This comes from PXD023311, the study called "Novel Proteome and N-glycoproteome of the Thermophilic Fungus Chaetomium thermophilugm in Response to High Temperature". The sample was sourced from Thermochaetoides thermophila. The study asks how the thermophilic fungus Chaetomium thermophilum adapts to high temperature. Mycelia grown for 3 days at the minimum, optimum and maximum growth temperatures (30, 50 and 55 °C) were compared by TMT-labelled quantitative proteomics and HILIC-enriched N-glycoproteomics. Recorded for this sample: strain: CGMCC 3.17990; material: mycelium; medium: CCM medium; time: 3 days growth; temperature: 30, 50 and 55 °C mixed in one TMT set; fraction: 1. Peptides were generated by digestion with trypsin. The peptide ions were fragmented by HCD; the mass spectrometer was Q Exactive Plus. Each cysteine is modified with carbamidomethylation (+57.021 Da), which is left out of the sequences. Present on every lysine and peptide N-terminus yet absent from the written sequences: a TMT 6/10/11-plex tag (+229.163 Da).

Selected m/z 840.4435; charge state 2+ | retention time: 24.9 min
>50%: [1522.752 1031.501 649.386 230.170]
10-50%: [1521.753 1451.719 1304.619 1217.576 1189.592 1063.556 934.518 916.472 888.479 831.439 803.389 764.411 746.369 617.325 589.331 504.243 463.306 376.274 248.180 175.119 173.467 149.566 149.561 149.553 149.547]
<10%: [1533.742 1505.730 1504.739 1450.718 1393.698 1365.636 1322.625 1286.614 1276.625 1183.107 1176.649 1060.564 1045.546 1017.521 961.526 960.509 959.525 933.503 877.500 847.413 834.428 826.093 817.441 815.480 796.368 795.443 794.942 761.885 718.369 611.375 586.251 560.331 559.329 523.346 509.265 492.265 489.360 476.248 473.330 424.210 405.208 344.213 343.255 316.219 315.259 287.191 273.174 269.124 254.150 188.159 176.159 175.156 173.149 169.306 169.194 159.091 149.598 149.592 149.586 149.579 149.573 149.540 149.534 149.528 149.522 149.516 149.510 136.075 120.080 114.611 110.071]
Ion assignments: 159.091 = immonium W, 230.170 = cleaved tag, 287.191 = b1, 316.219 = a2, 344.213 = b2, 376.274 = y1, 463.306 = y2, 476.248 = a3, 504.243 = b3, 589.331 = a4, 617.325 = b4, 649.386 = y3, 718.369 = a5, 746.369 = b5, 764.411 = y4, 803.389 = b6, 831.439 = precursor-H2O^2+, 877.500 = y5, 888.479 = a7, 916.472 = b7, 934.518 = y6, 1031.501 = b8, 1045.546 = y7-H2O, 1063.556 = y7, 1176.649 = y8, 1189.592 = a9, 1217.576 = b9, 1304.619 = b10, 1393.698 = y10
Candidates: {"GGCIEGLDWSK": 0.99}
Mods: only the fixed ones; Elemental formula: C68[13C]8H120N16[15N]2O22S; Mass error: -1.8 ppm; Backbone bonds with an ion: 10 of 10; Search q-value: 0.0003; Protein match: CENP-V/GFA domain-containing protein (CTHT_0058930, G0SCZ6); Taxon: Chaetomium thermophilum; Precursor neutral mass: 1678.872 Da; Residues the ladder does not order: none